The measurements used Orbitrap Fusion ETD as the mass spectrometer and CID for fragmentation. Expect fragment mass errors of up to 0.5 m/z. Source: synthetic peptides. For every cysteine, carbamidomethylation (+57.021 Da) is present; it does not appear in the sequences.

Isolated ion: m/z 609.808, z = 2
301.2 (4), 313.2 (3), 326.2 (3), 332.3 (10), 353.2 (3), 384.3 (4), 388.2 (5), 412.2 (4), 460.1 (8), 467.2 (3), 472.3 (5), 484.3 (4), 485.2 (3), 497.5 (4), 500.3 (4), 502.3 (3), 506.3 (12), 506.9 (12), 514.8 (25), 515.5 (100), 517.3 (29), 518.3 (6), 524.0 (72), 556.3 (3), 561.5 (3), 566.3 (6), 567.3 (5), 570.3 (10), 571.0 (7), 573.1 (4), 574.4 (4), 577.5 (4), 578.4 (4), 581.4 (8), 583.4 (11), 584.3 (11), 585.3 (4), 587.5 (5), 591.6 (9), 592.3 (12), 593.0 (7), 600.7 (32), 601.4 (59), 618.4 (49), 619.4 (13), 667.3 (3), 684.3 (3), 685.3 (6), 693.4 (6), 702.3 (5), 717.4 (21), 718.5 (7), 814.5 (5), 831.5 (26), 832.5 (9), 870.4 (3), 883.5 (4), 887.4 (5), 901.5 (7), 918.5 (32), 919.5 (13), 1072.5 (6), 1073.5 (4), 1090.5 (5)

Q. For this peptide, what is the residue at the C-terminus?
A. K (lysine).

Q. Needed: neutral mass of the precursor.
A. 1217.601 Da, where the mass equals 2 times (m/z − 1.00728).

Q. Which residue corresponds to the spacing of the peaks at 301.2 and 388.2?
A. That is a gap of 87.0, so it matches serine (S) (residue mass 87.0).

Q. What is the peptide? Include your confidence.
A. GDQSNVTGQGKK
Chance of being right: 99%

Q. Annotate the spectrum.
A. 301.2: b3, 332.3: y3, 388.2: b4, 460.1: y4 or y9²⁺, 484.3: b5-H2O, 500.3: y5-NH3, 502.3: b5, 514.8: y10-H2O²⁺, 517.3: y5, 518.3: y5 13C, 524.0: y10²⁺, 583.4: b6-H2O, 600.7: p-H2O²⁺, 618.4: y6, 619.4: y6 13C, 684.3: b7-H2O, 685.3: b7-NH3, 702.3: b7, 717.4: y7, 718.5: y7 13C, 814.5: y8-NH3, 831.5: y8, 832.5: y8 13C, 870.4: b9-NH3, 887.4: b9, 901.5: y9-NH3, 918.5: y9, 919.5: y9 13C, 1072.5: b11, 1073.5: b11 13C

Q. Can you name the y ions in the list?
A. y3, y5, y6, y7, y8, y9 and y10.

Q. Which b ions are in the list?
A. b3, b4, b5, b7, b9 and b11.

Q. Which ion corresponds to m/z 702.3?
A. The peak at m/z 702.3 is b7: the first 7 residues (GDQSNVT), charge 1+.